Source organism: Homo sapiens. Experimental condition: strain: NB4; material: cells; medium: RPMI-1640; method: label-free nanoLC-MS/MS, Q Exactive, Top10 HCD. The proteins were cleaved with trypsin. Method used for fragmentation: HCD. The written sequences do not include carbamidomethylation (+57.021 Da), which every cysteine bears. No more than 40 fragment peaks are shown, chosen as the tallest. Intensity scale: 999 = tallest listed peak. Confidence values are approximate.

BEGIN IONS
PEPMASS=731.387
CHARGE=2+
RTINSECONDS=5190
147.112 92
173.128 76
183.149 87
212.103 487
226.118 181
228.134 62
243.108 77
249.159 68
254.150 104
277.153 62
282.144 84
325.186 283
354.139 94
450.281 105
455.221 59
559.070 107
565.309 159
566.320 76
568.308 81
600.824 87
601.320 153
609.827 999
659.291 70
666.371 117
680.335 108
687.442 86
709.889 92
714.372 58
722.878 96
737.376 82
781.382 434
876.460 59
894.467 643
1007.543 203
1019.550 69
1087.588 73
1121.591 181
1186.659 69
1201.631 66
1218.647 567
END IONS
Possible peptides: {"[+43.0058]-SLPNILTDDRFK": "99%"}
Share of listed intensity explained: 78%
Protein's organism: Homo sapiens
Peak labels: 609.827 (y10^2), 894.467 (y7), 1218.647 (y10), 212.103 (internal PN), 781.382 (y6), 325.186 (internal LPN), 1007.543 (y8), 1121.591 (y9), 226.118 (b2-H2O), 565.309 (y4), 601.320 (y10-NH3^2), 666.371 (y11^2), 680.335 (y5), 450.281 (y3), 722.878 (parent-NH3^2), 147.112 (y1), 600.824 (y10-H2O^2), 568.308 (b5), 277.153 (y2-NH3), 228.134 (internal NI), 876.460 (y7-H2O), 455.221 (b4)